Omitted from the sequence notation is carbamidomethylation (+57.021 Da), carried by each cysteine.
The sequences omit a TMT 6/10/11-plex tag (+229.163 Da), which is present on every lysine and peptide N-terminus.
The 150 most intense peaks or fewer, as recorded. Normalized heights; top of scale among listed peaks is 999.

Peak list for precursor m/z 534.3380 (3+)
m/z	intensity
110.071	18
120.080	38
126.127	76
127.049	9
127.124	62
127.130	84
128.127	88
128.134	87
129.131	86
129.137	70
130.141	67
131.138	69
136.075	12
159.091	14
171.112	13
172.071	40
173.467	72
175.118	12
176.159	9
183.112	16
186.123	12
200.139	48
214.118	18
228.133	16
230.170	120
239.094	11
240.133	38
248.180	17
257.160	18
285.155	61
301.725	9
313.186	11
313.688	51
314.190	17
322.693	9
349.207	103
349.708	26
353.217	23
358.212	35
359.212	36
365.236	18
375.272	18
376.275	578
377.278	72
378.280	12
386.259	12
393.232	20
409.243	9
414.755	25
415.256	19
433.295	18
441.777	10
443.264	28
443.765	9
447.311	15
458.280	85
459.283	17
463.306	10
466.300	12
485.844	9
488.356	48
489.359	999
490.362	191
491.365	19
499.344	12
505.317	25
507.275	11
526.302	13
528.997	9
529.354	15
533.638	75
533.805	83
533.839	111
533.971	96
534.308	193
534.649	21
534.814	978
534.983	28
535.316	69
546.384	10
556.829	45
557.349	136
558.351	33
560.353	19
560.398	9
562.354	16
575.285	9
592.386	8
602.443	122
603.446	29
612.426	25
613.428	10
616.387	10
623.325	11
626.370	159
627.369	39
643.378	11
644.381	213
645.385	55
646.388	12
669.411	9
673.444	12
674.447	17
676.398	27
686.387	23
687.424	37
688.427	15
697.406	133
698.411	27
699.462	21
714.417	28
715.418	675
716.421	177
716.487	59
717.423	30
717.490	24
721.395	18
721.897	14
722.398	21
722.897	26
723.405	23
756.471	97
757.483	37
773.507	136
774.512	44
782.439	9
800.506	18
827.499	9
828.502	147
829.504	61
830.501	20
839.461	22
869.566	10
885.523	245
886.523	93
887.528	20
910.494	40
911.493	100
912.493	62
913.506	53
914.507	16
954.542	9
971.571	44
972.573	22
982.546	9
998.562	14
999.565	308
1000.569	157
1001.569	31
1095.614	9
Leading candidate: EVVSALGNILK
Probability correct: 99%
Molecular formula: C67[13C]8H131N15[15N]2O20; Calculated monoisotopic mass: 1599.9965 Da; Precursor mass error: -2.7 ppm; Explained intensity: 65%; Bond coverage: 10 of 10; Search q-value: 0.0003; Species: Chaetomium thermophilum
Marked peaks: tag reporter at 126.127, tag reporter at 127.124, tag reporter at 127.130, tag reporter at 128.127, tag reporter at 128.134, tag reporter at 129.131, tag reporter at 129.137, tag reporter at 130.141, tag reporter at 131.138, int LG at 171.112, int GN at 172.071, int NI-28 at 200.139, int NI at 228.133, tag ion at 230.170, int LGN at 285.155, y3(2+) at 301.725, b1 at 359.212, y1 at 376.275, y1 isotope at 377.278, y1 2nd isotope at 378.280, b2 at 458.280, b2 isotope at 459.283, y2 at 489.359, y2 isotope at 490.362, y2 2nd isotope at 491.365, a3 at 529.354, b3 at 557.349, b3 isotope at 558.351, y3 at 602.443, y3 isotope at 603.446, a4 at 616.387, b4-18 at 626.370, b4-18 isotope at 627.369, b4 at 644.381, b4 isotope at 645.385, b4 2nd isotope at 646.388, a5 at 687.424, a5 isotope at 688.427, b5-18 at 697.406, b5-18 isotope at 698.411, y4-17 at 699.462, b5 at 715.418, b5 isotope at 716.421, y4 at 716.487, b5 2nd isotope at 717.423, y4 isotope at 717.490, y5 at 773.507, y5 isotope at 774.512, a6 at 800.506, b6 at 828.502, b6 isotope at 829.504, b6 2nd isotope at 830.501, y6-17 at 869.566, b7 at 885.523, b7 isotope at 886.523, b7 2nd isotope at 887.528, a8 at 971.571, a8 isotope at 972.573, b8-17 at 982.546, b8 at 999.565, b8 isotope at 1000.569, b8 2nd isotope at 1001.569, b9-17 at 1095.614

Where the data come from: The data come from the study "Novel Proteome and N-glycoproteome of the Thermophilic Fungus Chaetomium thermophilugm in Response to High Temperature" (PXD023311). The sample is from Thermochaetoides thermophila. Digestion protease: trypsin. These are HCD spectra acquired on Q Exactive Plus.